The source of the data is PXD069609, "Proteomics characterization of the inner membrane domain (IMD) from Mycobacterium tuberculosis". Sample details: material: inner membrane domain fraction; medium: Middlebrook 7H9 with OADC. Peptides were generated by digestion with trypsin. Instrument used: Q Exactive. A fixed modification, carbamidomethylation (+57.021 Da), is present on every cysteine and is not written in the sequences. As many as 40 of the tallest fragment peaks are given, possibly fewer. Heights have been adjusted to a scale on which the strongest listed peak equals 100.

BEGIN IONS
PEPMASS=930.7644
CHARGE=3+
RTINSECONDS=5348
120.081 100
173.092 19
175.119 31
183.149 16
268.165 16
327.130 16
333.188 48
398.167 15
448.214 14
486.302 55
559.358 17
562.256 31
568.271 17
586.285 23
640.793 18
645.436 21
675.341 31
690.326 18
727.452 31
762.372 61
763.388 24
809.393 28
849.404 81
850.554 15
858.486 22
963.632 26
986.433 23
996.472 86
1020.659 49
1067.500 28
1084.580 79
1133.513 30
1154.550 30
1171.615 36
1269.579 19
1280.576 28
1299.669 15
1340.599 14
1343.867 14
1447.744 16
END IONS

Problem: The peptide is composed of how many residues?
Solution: The peptide is 28 residues long.

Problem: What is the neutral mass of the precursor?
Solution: M = (m/z − 1.00728) × 3 = 2789.271 Da.

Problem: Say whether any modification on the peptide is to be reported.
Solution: Modifications to report: none.

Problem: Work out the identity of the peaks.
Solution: {"y1": 175.119, "y3": 333.188, "y4": 448.214, "y5": 562.256, "y6": 675.341, "y7": 762.372, "y8": 849.404, "y9": 996.472, "y10": 1067.500, "y11": 1154.550, "y12": 1269.579, "y13": 1340.599, "b2": 173.092, "b7": 586.285, "b11": 986.433, "b12": 1133.513, "b13": 1280.576, "b5-H2O": 398.167, "b7-H2O": 568.271, "Imm-F": 120.081, "y7 iso1": 763.388}

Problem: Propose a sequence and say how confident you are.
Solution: TAAGDAVGEVDFFVAADSAFSSLNDTGR
Probability: 99%
Another precursor seems to contribute: LIRPVATVLGPLLFQSPEMGALPTLR/3 at m/z 930.54, with y4 486.302, y7 727.452, b8 850.554, y8 858.486, b9 963.632, b10 1020.659, y10 1084.580, y11 1171.615, y12 1299.669, b13 1343.867